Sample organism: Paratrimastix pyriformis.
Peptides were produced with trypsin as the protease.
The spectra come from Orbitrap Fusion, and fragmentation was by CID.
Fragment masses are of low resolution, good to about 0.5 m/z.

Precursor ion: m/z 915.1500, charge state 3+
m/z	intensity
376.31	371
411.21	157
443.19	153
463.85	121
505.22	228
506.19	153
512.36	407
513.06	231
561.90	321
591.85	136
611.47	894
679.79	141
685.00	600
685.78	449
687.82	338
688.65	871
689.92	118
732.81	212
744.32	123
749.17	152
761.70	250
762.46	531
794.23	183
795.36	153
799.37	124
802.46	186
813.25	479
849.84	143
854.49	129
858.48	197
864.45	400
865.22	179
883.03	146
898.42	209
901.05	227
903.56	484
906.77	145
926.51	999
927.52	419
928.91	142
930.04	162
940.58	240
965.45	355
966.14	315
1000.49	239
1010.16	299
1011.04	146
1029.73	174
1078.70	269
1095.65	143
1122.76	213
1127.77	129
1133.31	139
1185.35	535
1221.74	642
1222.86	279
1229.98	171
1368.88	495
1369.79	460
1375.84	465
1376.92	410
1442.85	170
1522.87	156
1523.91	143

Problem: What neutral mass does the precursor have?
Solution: Taking the proton mass 1.00728 off the m/z and then multiplying by 3 gives 2742.428 Da.

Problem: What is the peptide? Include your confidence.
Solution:
- [TMT6plex]-FMSFALPVVFPAELTDDEEK[TMT6plex]: secure

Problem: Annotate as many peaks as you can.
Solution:
y1	376.31
y2	505.22
b10 2+	685.00
y10 2+	688.65
y12-H2O 2+	802.46
y5	864.45
b6	926.51
b6 isotope	927.52
b15 2+	940.58
y6	965.45
y15 2+	966.14
y7	1078.70
b8	1122.76
b9	1221.74
b9 isotope	1222.86
b10	1368.88
b10 isotope	1369.79
y10	1375.84
y10 isotope	1376.92
y11	1522.87
y11 isotope	1523.91

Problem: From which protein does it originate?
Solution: Phosphatidylinositol 3-kinase 1 (PAPYR_272, A0ABQ8UWS0), residues 1175 to 1194.

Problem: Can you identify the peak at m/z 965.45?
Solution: The peak at m/z 965.45 is assigned to y6, which represents the last 6 residues (TDDEEK), charge 1+.